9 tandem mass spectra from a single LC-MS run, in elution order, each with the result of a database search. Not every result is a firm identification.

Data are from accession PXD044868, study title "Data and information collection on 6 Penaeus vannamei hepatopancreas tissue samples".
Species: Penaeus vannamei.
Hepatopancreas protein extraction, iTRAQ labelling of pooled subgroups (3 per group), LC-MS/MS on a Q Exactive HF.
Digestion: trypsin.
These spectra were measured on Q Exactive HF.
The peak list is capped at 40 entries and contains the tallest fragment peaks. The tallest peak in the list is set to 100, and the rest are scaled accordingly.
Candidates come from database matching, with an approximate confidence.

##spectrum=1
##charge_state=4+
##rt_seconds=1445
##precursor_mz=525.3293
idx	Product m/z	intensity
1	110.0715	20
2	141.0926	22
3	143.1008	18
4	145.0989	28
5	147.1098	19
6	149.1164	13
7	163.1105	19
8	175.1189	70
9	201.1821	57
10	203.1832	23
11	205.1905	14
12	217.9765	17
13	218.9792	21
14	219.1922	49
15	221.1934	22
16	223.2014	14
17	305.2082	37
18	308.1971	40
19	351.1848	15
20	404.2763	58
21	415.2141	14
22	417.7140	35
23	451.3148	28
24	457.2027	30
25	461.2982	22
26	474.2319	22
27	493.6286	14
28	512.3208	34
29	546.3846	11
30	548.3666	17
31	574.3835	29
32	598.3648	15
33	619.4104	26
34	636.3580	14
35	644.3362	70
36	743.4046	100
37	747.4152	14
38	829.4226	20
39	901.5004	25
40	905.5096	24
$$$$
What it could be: no reliable match
Neutral mass: 2097.288 Da

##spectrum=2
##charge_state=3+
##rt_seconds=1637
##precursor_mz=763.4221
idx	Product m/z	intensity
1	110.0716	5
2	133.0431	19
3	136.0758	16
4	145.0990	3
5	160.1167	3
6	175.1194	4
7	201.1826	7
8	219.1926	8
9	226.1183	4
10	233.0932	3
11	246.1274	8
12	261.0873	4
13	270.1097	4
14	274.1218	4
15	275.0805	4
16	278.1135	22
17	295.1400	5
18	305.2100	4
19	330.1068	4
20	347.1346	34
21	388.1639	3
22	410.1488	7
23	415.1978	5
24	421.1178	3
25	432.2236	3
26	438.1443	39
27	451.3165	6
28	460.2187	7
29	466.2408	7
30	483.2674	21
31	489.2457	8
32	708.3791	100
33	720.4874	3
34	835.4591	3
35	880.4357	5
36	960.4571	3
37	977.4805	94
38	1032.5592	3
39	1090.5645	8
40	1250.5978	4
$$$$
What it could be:
  C(+57.02)EIK(+304.21)PQPVHSLEDK(+304.21), 45%
  anything else, 55%
Neutral mass: 2287.244 Da
Peak labels: H immonium = 110.0716; a1+ = 133.0431; cleaved tag = 305.2100; y1+ = 451.3165; b4+ = 835.4591; y6+ = 1032.5592

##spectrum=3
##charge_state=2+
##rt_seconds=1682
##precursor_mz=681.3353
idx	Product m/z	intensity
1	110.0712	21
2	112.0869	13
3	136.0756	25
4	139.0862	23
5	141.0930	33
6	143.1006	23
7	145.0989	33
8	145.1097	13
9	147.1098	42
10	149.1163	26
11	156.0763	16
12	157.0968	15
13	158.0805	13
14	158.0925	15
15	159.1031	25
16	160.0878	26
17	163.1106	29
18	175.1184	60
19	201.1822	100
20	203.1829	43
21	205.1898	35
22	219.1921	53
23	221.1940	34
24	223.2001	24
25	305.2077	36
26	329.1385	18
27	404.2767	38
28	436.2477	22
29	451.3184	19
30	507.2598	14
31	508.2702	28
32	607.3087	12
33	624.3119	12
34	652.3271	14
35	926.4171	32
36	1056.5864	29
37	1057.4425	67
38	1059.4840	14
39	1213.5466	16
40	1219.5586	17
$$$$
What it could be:
  (+304.21)-MGNMTYNAR, 98%
Monoisotopic mass: 1360.6534 Da; Cleavages seen: 4 of 8; Protein's organism: Penaeus vannamei; Neutral mass: 1360.656 Da
Peak labels: R-NH3 immonium = 112.0869; Y immonium = 136.0756; y1-NH3+ = 158.0925; y1+ = 175.1184; b1+ = 436.2477; b3+ = 607.3087; y5+ = 624.3119; y8+ = 926.4171

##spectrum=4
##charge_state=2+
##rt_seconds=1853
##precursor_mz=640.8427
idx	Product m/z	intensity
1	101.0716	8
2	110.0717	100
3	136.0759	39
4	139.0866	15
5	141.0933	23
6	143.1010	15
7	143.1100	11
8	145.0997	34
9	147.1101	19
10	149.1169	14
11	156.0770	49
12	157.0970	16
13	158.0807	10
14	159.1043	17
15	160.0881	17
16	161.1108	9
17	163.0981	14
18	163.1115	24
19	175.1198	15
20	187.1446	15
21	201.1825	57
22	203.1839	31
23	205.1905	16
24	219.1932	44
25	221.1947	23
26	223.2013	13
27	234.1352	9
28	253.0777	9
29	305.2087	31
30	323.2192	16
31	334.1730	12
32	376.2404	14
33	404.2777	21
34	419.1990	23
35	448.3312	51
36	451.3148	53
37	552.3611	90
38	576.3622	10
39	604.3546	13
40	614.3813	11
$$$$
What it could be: no confident match
Neutral mass: 1279.671 Da

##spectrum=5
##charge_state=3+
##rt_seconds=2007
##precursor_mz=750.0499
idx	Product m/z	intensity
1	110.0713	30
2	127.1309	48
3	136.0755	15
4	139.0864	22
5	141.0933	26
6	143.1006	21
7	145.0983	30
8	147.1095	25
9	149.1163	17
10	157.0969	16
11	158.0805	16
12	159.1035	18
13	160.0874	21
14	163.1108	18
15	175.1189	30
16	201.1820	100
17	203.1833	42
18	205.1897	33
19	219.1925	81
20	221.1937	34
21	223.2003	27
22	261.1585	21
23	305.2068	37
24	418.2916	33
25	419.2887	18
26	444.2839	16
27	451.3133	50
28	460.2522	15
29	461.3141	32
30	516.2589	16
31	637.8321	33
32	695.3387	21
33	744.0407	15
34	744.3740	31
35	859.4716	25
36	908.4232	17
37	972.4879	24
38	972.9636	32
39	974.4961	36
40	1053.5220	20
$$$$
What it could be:
  (+304.21)-RPWDDGTESLENAK(+304.21), carrying a sodium ion in place of a proton (+21.982 Da) at an undetermined site, 40%
  anything else, 60%
Neutral mass: 2247.128 Da
Peak labels: y1+ = 451.3133; b1+ = 461.3141; b6++ = 516.2589; y9++ = 637.8321; y10++ = 695.3387; parent-H2O+++ = 744.0407; parent-NH3+++ = 744.3740; b4+ = 859.4716; b5+ = 974.4961

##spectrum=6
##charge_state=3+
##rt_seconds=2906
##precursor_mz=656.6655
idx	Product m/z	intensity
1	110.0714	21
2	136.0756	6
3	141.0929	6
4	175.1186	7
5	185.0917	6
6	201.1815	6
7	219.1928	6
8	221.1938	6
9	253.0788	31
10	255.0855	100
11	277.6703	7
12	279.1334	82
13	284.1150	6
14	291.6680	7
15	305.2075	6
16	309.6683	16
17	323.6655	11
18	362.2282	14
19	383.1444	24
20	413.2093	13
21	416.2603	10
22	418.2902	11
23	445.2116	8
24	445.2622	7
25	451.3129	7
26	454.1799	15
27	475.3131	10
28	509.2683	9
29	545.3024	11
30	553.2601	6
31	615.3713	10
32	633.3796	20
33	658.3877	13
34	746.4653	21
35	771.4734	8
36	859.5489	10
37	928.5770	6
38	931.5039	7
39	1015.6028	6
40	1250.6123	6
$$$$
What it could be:
  (+304.21)-GM(+15.99)HAGDFC(+57.02)LLEALGR isolated at M+1, 99%
Monoisotopic mass: 1965.9708 Da; Cleavages seen: 11 of 14; Protein's organism: Penaeus vannamei; Neutral mass: 1966.975 Da (M+1 peak)
Peak labels: H immonium = 110.0714; y1+ = 175.1186; b3++ = 323.6655; b1+ = 362.2282; y4+ = 416.2603; b6++ = 445.2116; b2+ = 509.2683; y5+ = 545.3024; y6+ = 658.3877; y7+ = 771.4734; y8+ = 931.5039; y11+ = 1250.6123

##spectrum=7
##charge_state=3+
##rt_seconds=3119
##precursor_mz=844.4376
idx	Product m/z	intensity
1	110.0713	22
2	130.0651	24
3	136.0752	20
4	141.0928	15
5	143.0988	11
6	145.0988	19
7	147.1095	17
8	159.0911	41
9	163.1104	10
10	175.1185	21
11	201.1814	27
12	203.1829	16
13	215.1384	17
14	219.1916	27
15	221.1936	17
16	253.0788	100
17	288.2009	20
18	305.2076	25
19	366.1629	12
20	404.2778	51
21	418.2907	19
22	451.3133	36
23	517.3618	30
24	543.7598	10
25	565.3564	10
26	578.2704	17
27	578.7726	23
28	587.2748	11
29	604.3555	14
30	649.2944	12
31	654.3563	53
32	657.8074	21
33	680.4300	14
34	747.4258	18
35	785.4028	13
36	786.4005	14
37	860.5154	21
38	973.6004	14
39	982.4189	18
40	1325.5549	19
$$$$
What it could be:
  (+304.21)-QSLNIIEQC(+57.02)LNQMPPGEVR isolated at M+1, 65%
  (+304.21)-QSLNIIEQC(+57.02)LN(+0.98)QMPPGEVR, 10%
  (+304.21)-QSLNIIEQC(+57.02)LNQ(+0.98)MPPGEVR, 5%
  anything else, 20%
The extra dalton could be deamidation or an isotope peak.
Neutral mass: 2530.291 Da (M+1 peak)
Peak labels for the first candidate: y1+ = 175.1185; y6+ = 654.3563; b4+ = 747.4258; y7+ = 785.4028; y7+ 13C = 786.4005; b5+ = 860.5154; b6+ = 973.6004

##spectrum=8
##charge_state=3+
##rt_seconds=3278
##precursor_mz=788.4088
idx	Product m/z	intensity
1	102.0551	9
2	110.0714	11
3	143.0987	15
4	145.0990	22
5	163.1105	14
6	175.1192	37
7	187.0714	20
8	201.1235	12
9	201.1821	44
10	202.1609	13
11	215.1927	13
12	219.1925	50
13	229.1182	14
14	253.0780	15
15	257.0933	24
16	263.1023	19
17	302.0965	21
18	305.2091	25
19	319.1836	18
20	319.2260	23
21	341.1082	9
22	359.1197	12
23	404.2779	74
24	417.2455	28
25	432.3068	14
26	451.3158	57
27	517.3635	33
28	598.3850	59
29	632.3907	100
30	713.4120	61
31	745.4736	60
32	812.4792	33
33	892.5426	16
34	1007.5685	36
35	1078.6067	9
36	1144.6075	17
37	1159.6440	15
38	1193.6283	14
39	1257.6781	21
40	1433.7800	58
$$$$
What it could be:
  (+304.21)-VIDIFDADGN(+0.98)GEVDFK(+304.21), 85%
  anything else, 15%
Monoisotopic mass: 2362.2154 Da; Cleavages seen: 12 of 15; Protein's organism: Penaeus vannamei; Neutral mass: 2362.205 Da
Peak labels: E immonium = 102.0551; DA internal = 187.0714; ID-CO internal = 201.1235; ID internal = 229.1182; FD internal = 263.1023; DAD internal = 302.0965; cleaved tag = 305.2091; DADG internal = 359.1197; b1+ = 404.2779; y1+ = 451.3158; b2+ = 517.3635; y2+ = 598.3850; b3+ = 632.3907; y3+ = 713.4120; b4+ = 745.4736; y4+ = 812.4792; b5+ = 892.5426; b6+ = 1007.5685; b7+ = 1078.6067; b8+ = 1193.6283

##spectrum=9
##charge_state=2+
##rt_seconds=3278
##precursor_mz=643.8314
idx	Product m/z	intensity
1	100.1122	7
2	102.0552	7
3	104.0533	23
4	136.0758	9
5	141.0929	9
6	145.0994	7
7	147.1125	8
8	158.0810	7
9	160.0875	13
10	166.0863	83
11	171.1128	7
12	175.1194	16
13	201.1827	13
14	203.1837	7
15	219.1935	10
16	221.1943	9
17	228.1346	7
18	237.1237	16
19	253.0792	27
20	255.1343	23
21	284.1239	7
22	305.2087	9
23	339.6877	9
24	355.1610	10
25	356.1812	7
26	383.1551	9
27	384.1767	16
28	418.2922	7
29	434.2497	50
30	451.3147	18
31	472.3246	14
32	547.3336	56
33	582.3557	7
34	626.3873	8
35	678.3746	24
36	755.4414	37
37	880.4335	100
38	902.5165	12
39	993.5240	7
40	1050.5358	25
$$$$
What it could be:
  (+304.21)-EIMSDLGAF, 99%
Monoisotopic mass: 1285.6531 Da; Cleavages seen: 7 of 8; Protein's organism: Penaeus vannamei; Neutral mass: 1285.648 Da
Peak labels: E immonium = 102.0552; M immonium = 104.0533; y1+ = 166.0863; LG internal = 171.1128; y2+ = 237.1237; cleaved tag = 305.2087; b1+ = 434.2497; b2+ = 547.3336; b3+ = 678.3746; b5+ = 880.4335; b6+ = 993.5240; b7+ = 1050.5358